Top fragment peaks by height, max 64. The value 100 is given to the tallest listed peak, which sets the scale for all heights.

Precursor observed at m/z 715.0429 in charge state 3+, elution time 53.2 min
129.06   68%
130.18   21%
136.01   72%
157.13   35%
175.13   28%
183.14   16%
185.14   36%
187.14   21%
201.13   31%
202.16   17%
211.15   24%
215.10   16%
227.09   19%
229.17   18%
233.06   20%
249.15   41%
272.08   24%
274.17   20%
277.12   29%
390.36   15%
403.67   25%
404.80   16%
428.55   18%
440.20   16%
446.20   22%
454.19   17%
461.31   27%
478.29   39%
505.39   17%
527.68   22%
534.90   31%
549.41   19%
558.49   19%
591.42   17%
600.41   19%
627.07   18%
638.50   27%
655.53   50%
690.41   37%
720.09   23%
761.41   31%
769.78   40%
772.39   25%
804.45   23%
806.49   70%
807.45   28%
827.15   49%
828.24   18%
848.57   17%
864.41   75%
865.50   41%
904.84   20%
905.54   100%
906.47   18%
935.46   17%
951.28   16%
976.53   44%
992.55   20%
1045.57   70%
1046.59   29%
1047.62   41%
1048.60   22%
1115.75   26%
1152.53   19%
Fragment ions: 175.13 -> y1+ | 274.17 -> y2+ | 591.42 -> y5+ | 690.41 -> y6+ | 761.41 -> y7+ | 848.57 -> y8+ | 905.54 -> y9+ | 976.53 -> y10+ | 1047.62 -> y11+ | 446.20 -> b4+ | 935.46 -> b18++ | 157.13 -> y1-H2O+ | 227.09 -> b2-NH3+ | 136.01 -> Imm-Y | 906.47 -> y9+ iso1 | 1048.60 -> y11+ iso1
Best match: SRSDKYVFIAAGSAVTSEVR
P(correct): 0.99
Mods: none
Molecular formula: C93H151N27O31
Mass error: -0.0 ppm
Intensity explained: 28%
Bonds covered: 10 of 19
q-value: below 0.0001
Source protein: Protease 2 (MSMEG_5839, A0R4H9)
Protein positions: 246-265
Precursor neutral mass: 2142.107 Da
Stretches of unproven order: S1-D4, K5-I9, T16-E18

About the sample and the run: The material is from Mycolicibacterium smegmatis. Sample details: material: whole cells; medium: Middlebrook 7H9; time: mid-exponential phase (OD600 0.8); genotype: wild type. Digestion: trypsin. The mass spectrometer used for acquisition was Orbitrap Fusion. Fragments were measured at unit resolution, so match them within 0.5 m/z.